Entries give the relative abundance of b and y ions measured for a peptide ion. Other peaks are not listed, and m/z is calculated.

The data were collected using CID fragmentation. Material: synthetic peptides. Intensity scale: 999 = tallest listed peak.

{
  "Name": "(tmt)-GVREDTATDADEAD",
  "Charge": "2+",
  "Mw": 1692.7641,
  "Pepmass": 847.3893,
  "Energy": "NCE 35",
  "Mz": [1360.654, 1245.627, 1174.590, 1059.563, 958.516, 908.348, 887.478, 807.300, 786.431, 780.871, 745.352, 736.263, 680.831, 671.404, 623.317, 587.799, 542.361, 530.285, 479.761, 386.260],
  "intensity": [20, 40, 30, 20, 40, 30, 20, 20, 270, 999, 430, 40, 719, 70, 589, 569, 20, 50, 20, 10],
  "ion": ["b(11)", "b(10)", "b(9)", "b(8)", "b(7)", "y(9)", "b(6)", "y(8)", "b(5)", "b(13) 2+", "b(12) 2+", "y(7)", "b(11) 2+", "b(4)", "b(10) 2+", "b(9) 2+", "b(3)", "b(8) 2+", "b(7) 2+", "b(2)"]
}

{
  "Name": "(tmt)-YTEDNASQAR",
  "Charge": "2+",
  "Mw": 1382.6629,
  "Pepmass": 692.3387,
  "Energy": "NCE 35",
  "Mz": [1209.558, 1138.521, 1010.463, 991.444, 923.431, 890.396, 852.394, 761.354, 738.351, 646.327, 623.324, 532.284, 496.226, 494.281, 461.247, 393.234],
  "intensity": [171, 86, 86, 342, 171, 86, 171, 171, 913, 999, 200, 86, 29, 86, 57, 114],
  "ion": ["b(9)", "b(8)", "b(7)", "y(9)", "b(6)", "y(8)", "b(5)", "y(7)", "b(4)", "y(6)", "b(3)", "y(5)", "y(9) 2+", "b(2)", "y(4)", "b(1)"]
}

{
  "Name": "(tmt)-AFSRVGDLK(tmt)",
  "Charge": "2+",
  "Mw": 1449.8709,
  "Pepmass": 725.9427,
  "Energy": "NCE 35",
  "Mz": [1150.678, 1075.610, 1003.610, 962.526, 790.477, 760.477, 691.409, 661.408, 604.387, 575.843, 538.309, 535.308, 489.360, 481.766, 448.276, 376.276, 301.207],
  "intensity": [20, 40, 10, 999, 20, 40, 50, 40, 20, 20, 20, 10, 979, 120, 20, 80, 20],
  "ion": ["y(8)", "b(8)", "y(7)", "b(7)", "b(5)", "y(5)", "b(4)", "y(4)", "y(3)", "y(8) 2+", "b(8) 2+", "b(3)", "y(2)", "b(7) 2+", "b(2)", "y(1)", "b(1)"]
}

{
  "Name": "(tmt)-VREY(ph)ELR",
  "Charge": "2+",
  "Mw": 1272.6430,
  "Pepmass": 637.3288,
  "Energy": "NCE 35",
  "Mz": [1099.539, 986.455, 945.419, 857.412, 789.318, 660.275, 614.382, 550.273, 493.731, 485.340, 473.213, 429.210, 417.246, 395.163, 330.641, 329.239, 288.203],
  "intensity": [180, 999, 70, 60, 50, 180, 270, 150, 50, 100, 70, 20, 40, 20, 20, 50, 769],
  "ion": ["b(6)", "b(5)", "y(6)", "b(4)", "y(5)", "y(4)", "b(3)", "b(6) 2+", "b(5) 2+", "b(2)", "y(6) 2+", "b(4) 2+", "y(3)", "y(5) 2+", "y(4) 2+", "b(1)", "y(2)"]
}

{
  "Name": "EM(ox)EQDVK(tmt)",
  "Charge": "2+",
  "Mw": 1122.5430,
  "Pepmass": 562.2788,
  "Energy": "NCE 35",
  "Mz": [847.472, 748.282, 718.430, 649.213, 590.371, 534.186, 497.757, 475.344, 424.240, 406.128, 376.276, 359.718, 277.085],
  "intensity": [50, 70, 40, 20, 170, 10, 20, 170, 30, 20, 999, 10, 20],
  "ion": ["y(5)", "b(6)", "y(4)", "b(5)", "y(3)", "b(4)", "y(6) 2+", "y(2)", "y(5) 2+", "b(3)", "y(1)", "y(4) 2+", "b(2)"]
}

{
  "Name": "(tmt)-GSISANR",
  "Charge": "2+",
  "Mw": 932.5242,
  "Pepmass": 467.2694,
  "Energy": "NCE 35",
  "Mz": [759.420, 647.347, 645.377, 574.340, 560.315, 487.308, 447.231, 374.224, 360.199, 324.177, 289.162, 287.192, 175.119],
  "intensity": [999, 213, 617, 701, 106, 446, 765, 234, 234, 21, 42, 128, 510],
  "ion": ["b(6)", "y(6)", "b(5)", "b(4)", "y(5)", "b(3)", "y(4)", "b(2)", "y(3)", "y(6) 2+", "y(2)", "b(1)", "y(1)"]
}

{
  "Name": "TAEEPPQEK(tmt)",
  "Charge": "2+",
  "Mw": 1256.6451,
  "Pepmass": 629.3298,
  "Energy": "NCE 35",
  "Mz": [956.525, 882.384, 827.482, 753.341, 730.430, 543.287, 528.230, 505.318, 478.766, 431.177, 414.245, 376.276, 365.718, 302.135],
  "intensity": [20, 30, 360, 20, 70, 80, 40, 40, 40, 110, 999, 70, 50, 20],
  "ion": ["y(6)", "b(8)", "y(5)", "b(7)", "y(4)", "y(7) 2+", "b(5)", "y(2)", "y(6) 2+", "b(4)", "y(5) 2+", "y(1)", "y(4) 2+", "b(3)"]
}

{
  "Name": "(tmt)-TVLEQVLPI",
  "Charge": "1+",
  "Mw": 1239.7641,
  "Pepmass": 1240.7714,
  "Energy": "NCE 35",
  "Mz": [1109.677, 1012.624, 899.540, 800.472, 672.413, 543.370, 430.286],
  "intensity": [20, 999, 420, 150, 50, 20, 10],
  "ion": ["b(8)", "b(7)", "b(6)", "b(5)", "b(4)", "b(3)", "b(2)"]
}

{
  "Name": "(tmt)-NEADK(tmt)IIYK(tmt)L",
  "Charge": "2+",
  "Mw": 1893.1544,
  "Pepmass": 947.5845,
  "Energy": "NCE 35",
  "Mz": [1550.956, 1421.913, 1405.809, 1350.876, 1242.746, 1235.849, 1129.662, 1016.578, 882.037, 878.591, 775.982, 765.507, 711.460, 703.408, 675.942, 659.320, 652.423, 621.877, 618.428, 565.335, 544.293, 508.792, 489.360, 473.256, 439.799, 344.213],
  "intensity": [30, 90, 140, 60, 220, 509, 260, 180, 999, 120, 90, 250, 210, 240, 50, 609, 340, 60, 689, 30, 90, 40, 160, 130, 30, 60],
  "ion": ["y(9)", "y(8)", "b(8)", "y(7)", "b(7)", "y(6)", "b(6)", "b(5)", "b(9) 2+", "y(5)", "y(9) 2+", "y(4)", "y(8) 2+", "b(8) 2+", "y(7) 2+", "b(4)", "y(3)", "b(7) 2+", "y(6) 2+", "b(6) 2+", "b(3)", "b(5) 2+", "y(2)", "b(2)", "y(5) 2+", "b(1)"]
}